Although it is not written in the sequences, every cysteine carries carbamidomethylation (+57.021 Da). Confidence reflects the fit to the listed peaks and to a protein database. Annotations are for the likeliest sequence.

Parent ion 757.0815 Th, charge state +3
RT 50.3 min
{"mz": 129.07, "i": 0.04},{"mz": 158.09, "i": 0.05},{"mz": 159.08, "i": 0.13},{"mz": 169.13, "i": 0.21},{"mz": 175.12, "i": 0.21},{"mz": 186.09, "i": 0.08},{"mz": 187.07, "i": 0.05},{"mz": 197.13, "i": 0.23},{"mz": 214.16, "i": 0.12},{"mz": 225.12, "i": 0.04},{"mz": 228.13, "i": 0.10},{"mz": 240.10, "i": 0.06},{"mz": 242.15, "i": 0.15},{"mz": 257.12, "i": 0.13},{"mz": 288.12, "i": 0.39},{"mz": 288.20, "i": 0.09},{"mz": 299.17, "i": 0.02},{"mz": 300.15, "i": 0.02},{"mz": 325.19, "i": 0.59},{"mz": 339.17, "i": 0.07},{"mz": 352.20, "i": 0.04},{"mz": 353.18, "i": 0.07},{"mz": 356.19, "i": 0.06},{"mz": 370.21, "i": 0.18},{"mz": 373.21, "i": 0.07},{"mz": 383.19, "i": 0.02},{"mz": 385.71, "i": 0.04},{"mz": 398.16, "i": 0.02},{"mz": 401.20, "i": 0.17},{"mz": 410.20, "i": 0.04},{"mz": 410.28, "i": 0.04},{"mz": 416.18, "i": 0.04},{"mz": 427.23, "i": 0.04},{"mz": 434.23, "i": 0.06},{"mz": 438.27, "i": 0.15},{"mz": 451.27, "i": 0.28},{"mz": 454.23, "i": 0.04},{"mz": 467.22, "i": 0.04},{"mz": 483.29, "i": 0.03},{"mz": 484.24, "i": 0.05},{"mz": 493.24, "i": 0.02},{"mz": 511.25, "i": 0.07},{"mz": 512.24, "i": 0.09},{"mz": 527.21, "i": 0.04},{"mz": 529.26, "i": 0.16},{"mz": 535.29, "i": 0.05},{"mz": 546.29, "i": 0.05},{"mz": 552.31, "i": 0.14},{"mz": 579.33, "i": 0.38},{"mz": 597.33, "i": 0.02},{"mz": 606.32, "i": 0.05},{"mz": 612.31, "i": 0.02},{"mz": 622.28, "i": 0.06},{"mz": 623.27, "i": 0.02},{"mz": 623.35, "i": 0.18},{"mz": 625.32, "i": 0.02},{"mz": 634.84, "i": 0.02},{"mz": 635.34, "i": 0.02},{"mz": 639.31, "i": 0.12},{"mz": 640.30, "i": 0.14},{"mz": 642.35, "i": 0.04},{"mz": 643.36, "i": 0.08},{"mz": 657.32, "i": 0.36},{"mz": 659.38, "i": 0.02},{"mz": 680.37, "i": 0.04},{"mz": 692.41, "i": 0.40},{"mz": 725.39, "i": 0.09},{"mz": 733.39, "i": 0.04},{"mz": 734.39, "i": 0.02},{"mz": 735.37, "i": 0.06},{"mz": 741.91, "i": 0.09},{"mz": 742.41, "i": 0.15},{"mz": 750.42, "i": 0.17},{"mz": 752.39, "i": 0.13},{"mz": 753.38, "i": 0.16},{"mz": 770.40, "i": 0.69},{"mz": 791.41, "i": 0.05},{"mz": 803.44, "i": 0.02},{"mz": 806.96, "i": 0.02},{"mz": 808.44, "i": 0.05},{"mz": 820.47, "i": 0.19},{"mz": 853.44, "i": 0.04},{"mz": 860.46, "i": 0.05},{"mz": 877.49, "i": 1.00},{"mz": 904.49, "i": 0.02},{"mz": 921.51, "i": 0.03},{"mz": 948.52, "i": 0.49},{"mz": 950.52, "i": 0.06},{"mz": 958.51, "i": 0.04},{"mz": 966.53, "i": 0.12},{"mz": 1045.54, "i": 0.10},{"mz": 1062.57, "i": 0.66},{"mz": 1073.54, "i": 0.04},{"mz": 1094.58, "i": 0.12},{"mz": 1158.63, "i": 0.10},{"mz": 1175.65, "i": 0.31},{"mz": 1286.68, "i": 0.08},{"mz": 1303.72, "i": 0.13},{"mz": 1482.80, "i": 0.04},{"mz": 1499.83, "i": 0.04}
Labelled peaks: {"y1+ +R": 175.12, "y2+ +I": 288.20, "y3+ +Y": 451.27, "y4+ +Q": 579.33, "y5+ +L": 692.41, "y6+ +Q": 820.47, "y7+ +G": 877.49, "y8+ +A": 948.52, "y9+ +N": 1062.57, "y10+ +L": 1175.65, "y11+ +Q": 1303.72, "y13+ +PV": 1499.83, "y13++": 750.42, "y14++ +I": 806.96, "b2+ +TG": 159.08, "b3+ +E": 288.12, "b4+ +I": 401.20, "b5+ +Q": 529.26, "b6+ +Q": 657.32, "b7+ +I": 770.40, "b9+ +PV": 966.53, "b10+ +Q": 1094.58, "y1-NH3+": 158.09, "y3-NH3+": 434.23, "y6-NH3+": 803.44, "y7-NH3+": 860.46, "y9-NH3+": 1045.54, "y10-NH3+": 1158.63, "y11-NH3+": 1286.68, "y13-NH3+": 1482.80, "y13-NH3++": 741.91, "b4-H2O+": 383.19, "b5-H2O+": 511.25, "b5-NH3+": 512.24, "b6-H2O+": 639.31, "b6-NH3+": 640.30, "b7-H2O+": 752.39, "b7-NH3+": 753.38, "a4+": 373.21, "a7+": 742.41, "internal AG": 129.07, "internal PV-CO": 169.13, "internal NA": 186.09, "internal GE": 187.07, "internal PV": 197.13, "internal IQ-CO": 214.16, "internal VQ": 228.13, "internal IQ": 242.15, "internal QQ": 257.12, "internal LNA": 299.17, "internal GEI": 300.15, "internal PVQ": 325.19, "internal IQQ": 370.21, "internal QLNA": 427.23, "internal QIPV": 438.27, "internal IQQI": 483.29, "internal PVQLN": 552.31, "internal PVQLNA": 623.35}
Proposed sequence: TGEIQQIPVQLNAGQLQYIR - 0.99
Modified residues: none
Calculated monoisotopic mass: 2268.2226 Da
Error: +0.0 ppm
Intensity explained: 85%
Backbone bonds with an ion: 17 of 19
Protein match: Nuclear transcription factor Y subunit gamma (NFYC, Q13952)
Organism: Homo sapiens
Neutral mass: 2268.223 Da
Residues the ladder does not order: T1-G2, P8-V9

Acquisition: Taxon: Homo sapiens. Which fragmentation method? HCD.